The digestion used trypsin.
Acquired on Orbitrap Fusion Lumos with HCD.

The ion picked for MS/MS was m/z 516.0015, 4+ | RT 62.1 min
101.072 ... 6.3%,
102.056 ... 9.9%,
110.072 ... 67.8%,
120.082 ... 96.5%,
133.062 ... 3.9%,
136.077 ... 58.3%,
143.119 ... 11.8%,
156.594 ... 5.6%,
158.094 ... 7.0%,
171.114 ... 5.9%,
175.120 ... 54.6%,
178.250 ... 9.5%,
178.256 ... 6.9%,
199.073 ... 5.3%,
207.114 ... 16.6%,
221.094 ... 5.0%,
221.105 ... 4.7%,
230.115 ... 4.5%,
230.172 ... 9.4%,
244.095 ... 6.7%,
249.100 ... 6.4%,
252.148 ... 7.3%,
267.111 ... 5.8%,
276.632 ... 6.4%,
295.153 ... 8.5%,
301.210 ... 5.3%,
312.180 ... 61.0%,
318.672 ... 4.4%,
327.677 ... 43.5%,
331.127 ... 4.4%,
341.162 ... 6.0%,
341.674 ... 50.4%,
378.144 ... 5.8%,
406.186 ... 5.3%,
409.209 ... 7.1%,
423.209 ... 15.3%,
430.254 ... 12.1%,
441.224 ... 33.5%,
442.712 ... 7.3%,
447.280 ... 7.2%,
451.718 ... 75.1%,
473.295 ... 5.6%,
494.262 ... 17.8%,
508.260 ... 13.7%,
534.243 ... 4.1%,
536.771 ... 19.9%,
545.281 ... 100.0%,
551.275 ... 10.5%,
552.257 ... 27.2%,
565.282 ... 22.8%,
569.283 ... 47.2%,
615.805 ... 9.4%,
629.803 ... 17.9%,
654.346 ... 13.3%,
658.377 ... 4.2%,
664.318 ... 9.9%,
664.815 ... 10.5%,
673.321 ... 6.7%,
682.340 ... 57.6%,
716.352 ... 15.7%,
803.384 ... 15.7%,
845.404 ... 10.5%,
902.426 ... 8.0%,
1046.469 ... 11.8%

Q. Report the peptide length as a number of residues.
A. The peptide is 16 residues long.

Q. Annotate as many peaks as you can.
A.
101.072: imm Q
102.056: imm E
110.072: imm H
120.082: imm F
136.077: imm Y
143.119: internal GL-CO
156.594: y(2)++
158.094: y(1)-NH3
171.114: internal GL
175.120: y(1)
221.094: internal YG
230.172: whole tag
244.095: internal GGE
249.100: internal EH-H2O
267.111: internal EH
276.632: y(4)-NH3++
295.153: y(2)-NH3
301.210: b(1)
312.180: y(2)
331.127: internal GGES
341.674: b(4)++
423.209: b(5)++
430.254: b(2)
441.224: y(3)
442.712: b(6)-H2O++
451.718: b(6)++
508.260: b(7)++
536.771: b(8)++
545.281: b(3)
551.275: y(4)-H2O
552.257: y(4)-NH3
565.282: b(9)++
569.283: y(4)
629.803: b(10)++
654.346: a(4)
673.321: b(11)++
682.340: b(4)
716.352: y(5)
803.384: y(6)
845.404: b(5)
902.426: b(6)
1046.469: y(9)

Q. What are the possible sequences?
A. [+229.1629]-AEDHYGLGGESFQEHR (prob. 99%)

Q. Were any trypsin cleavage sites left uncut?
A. Zero.

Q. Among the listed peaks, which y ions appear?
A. y1, y2, y3, y4, y5, y6 and y9.

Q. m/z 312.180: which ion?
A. mz=312.180; ion=y(2); description=the last 2 residues (HR), charge 1+

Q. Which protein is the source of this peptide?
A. Methyltransferase type 11 domain-containing protein (Dhaf_0890, B8FX67), residues 127 to 142.